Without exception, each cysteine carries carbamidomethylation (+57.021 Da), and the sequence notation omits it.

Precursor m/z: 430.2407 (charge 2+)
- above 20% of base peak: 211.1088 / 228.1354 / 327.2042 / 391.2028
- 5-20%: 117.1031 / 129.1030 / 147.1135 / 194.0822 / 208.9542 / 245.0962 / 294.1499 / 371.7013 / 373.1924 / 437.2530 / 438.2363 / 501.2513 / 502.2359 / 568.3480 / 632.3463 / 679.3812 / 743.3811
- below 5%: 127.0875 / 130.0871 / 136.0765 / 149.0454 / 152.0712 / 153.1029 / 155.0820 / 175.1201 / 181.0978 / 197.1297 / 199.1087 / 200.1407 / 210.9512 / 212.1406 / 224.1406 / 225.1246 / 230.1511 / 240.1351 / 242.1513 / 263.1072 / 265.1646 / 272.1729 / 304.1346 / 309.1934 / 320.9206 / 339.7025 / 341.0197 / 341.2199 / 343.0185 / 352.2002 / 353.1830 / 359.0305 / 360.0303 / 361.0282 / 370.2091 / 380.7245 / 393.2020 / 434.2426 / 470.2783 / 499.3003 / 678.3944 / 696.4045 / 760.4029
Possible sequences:
1) VQLQPM[+15.9949]K | 99%
Mods: oxidation on M6
Chemical formula: C37H66N10O11S
Error: +4.1 ppm
Matched intensity: 67%
Organism: Homo sapiens
Explained peaks:
ion	m/z
y1-H2O	129.10
y1-NH3	130.09
y1	147.11
a2	200.14
b2-NH3	211.11
b2	228.14
y2-CH4SO	230.15
int(QL)	242.15
int(PM[+15.9949])	245.10
y2	294.15
y3-CH4SO	327.20
b3	341.22
int(QLQ)	370.21
y3-H2O	373.19
y3	391.20
y4-H2O	501.25
y4-NH3	502.24
y5-CH4SO	568.35
y5	632.35
y6-CH4SO	696.40
y6-NH3	743.38
y6	760.40

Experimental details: The sample derives from Homo sapiens. enzyme=trypsin. Fragmentation | HCD.